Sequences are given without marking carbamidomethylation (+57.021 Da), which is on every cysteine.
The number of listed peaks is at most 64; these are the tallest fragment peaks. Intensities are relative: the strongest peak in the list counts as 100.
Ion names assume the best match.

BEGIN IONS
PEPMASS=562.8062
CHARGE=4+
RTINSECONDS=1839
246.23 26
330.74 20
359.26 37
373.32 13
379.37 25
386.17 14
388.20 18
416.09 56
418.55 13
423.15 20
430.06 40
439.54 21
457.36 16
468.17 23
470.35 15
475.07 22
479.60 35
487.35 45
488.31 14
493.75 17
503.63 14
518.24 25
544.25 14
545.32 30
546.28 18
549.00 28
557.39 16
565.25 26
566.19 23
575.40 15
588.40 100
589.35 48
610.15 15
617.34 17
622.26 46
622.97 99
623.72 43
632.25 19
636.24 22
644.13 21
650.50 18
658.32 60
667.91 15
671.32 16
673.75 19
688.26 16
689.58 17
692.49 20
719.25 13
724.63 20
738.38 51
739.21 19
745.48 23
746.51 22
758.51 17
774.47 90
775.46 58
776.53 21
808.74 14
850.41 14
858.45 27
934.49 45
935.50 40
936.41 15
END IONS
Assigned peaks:
246.23: y2
359.26: y3
373.32: b7 2+
379.37: b3
430.06: b8 2+
479.60: b9 2+
487.35: y4
488.31: y4 isotope
557.39: b5-H2O
575.40: b5
588.40: y5
589.35: y5 isotope
622.26: b12 2+
658.32: b13 2+
738.38: b14 2+
745.48: b7
774.47: y6
775.46: y6 isotope
934.49: y7
Candidate: HKLPVIGIVGNDACWTQIAR (high)
Explained intensity: 44%
Backbone bonds with an ion: 12 of 19
Protein: 2-hydroxyacyl-CoA lyase 2 (T26C12.1, O61856)
Protein positions: 544-563
Precursor neutral mass: 2247.196 Da

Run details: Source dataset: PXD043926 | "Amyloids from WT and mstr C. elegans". Source species: Caenorhabditis elegans. Sample conditions: strain: N2; genotype: wild type; material: whole worms; time: young adult; extract: amyloid enrichment (water-recovered, NaCl-precipitated insoluble fraction). Digestion enzyme: trypsin. Instrument: Orbitrap Fusion Lumos, HCD. Fragments were measured at unit resolution, so match them within 0.5 m/z.